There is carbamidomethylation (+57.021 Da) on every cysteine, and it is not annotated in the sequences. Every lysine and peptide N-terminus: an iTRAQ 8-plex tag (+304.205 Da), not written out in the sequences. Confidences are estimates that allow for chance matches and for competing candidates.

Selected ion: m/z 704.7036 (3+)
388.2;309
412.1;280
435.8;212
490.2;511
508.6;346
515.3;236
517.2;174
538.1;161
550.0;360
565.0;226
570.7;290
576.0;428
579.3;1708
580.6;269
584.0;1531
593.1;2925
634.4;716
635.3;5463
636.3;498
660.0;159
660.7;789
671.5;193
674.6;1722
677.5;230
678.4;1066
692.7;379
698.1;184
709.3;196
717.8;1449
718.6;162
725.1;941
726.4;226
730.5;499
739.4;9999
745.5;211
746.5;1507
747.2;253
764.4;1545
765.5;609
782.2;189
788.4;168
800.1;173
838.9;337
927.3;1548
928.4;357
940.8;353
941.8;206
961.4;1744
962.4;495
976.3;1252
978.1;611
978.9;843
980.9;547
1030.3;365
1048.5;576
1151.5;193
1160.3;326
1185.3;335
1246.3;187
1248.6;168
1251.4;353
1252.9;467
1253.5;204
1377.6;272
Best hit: MLEGPESHYEPSK, 99%
Mods: only the fixed ones; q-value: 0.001; Protein match: DNA ligase 1 (CDC9, P04819); Taxon: Saccharomyces cerevisiae; Stretches of unproven order: L2-E3, P5-E6, P11-K13
Matched peaks:
- 739.4: b10^2+
- 635.3: y3
- 593.1: b8^2+
- 961.4: b6
- 674.6: b9^2+
- 927.3: y5
- 764.4: y4
- 584.0: b8-H2O^2+
- 746.5: y4-H2O
- 717.8: y10^2+
- 678.4: b3
- 765.5: y4 isotope
- 1048.5: b7
- 636.3: y3 isotope
- 962.4: b6 isotope
- 928.4: y5 isotope
- 838.9: y12^2+
- 1185.3: b8
- 1377.6: y9
- 747.2: y4-NH3
- 1151.5: y7

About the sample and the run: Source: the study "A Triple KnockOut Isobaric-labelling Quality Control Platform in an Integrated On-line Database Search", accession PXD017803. The biological material was derived from Saccharomyces cerevisiae. Cleaved with trypsin. Fragmentation type: CID. The fragment scans are low resolution (about ±0.5 m/z).